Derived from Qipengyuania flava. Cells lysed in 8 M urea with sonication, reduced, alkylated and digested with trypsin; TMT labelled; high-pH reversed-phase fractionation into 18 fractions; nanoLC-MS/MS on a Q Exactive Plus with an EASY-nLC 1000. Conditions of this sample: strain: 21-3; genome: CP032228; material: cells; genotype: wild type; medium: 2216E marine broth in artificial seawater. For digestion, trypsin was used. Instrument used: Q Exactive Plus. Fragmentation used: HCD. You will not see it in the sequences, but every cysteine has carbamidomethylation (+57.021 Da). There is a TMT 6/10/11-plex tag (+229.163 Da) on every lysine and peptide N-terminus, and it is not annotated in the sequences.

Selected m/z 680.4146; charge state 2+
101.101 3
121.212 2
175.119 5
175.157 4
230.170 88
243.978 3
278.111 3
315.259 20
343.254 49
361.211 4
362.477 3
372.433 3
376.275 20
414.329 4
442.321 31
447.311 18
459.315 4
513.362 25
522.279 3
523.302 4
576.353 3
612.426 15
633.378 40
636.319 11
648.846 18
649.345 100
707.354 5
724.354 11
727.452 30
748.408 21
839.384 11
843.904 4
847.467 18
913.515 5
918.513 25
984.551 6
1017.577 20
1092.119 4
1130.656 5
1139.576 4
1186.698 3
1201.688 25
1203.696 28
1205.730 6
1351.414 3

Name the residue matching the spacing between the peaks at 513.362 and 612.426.
A gap of 99.064 fits valine (V), residue mass 99.068.

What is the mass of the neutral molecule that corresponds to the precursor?
(m/z − 1.00728) × 2 = 1358.815 Da.

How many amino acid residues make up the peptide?
Residue count: 9.

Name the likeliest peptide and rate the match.
LVAVDGEAK (confidence 99%)

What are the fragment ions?
376.275 -> y1 | 447.311 -> y2 | 576.353 -> y3 | 633.378 -> y4 | 748.408 -> y5 | 847.467 -> y6 | 918.513 -> y7 | 1017.577 -> y8 | 343.254 -> b1 | 442.321 -> b2 | 513.362 -> b3 | 612.426 -> b4 | 727.452 -> b5 | 913.515 -> b7 | 984.551 -> b8 | 315.259 -> a1 | 414.329 -> a2 | 230.170 -> intact tag

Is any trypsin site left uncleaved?
No site was missed.

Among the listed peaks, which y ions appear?
y1, y2, y3, y4, y5, y6, y7 and y8.

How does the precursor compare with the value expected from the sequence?
Error -2.1 ppm vs. calculated m/z 680.4160.